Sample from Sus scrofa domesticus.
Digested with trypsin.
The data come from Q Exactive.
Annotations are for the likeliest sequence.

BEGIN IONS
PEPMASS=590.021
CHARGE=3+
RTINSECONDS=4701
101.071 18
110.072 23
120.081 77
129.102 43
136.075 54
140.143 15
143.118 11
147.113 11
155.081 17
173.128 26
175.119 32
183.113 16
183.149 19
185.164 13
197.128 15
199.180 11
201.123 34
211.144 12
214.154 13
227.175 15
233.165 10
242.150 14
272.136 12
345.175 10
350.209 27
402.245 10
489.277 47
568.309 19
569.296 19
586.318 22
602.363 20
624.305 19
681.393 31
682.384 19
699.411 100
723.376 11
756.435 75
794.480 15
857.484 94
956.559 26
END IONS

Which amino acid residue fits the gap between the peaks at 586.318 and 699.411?
Measured gap 113.093 versus residue mass 113.084: a match to leucine or isoleucine (L/I).

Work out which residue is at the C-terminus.
Arginine (R).

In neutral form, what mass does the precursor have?
Result 1767.041 Da; calc: (m/z − 1.00728) × 3.

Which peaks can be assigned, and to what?
175.119 (y1), 402.245 (y3), 489.277 (y4), 602.363 (y5), 350.209 (y6++), 756.435 (y7), 857.484 (y8), 956.559 (y9), 242.150 (b2), 586.318 (b6), 699.411 (b7), 272.136 (y2-NH3), 568.309 (b6-H2O), 569.296 (b6-NH3), 681.393 (b7-H2O), 682.384 (b7-NH3), 794.480 (b8-H2O), 101.071 (a1), 214.154 (a2), 155.081 (internal-GP), 173.128 (internal-LS-CO), 183.113 (internal-LS-H2O), 183.149 (internal-PL-CO), 199.180 (internal-LL-CO), 201.123 (internal-LS), 211.144 (internal-PL), 227.175 (internal-LL), 345.175 (internal-LSSG)

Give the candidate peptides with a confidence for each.
QLSSGLLLVTGPLSLNR
Match probability: 90%

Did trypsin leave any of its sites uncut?
Zero missed sites.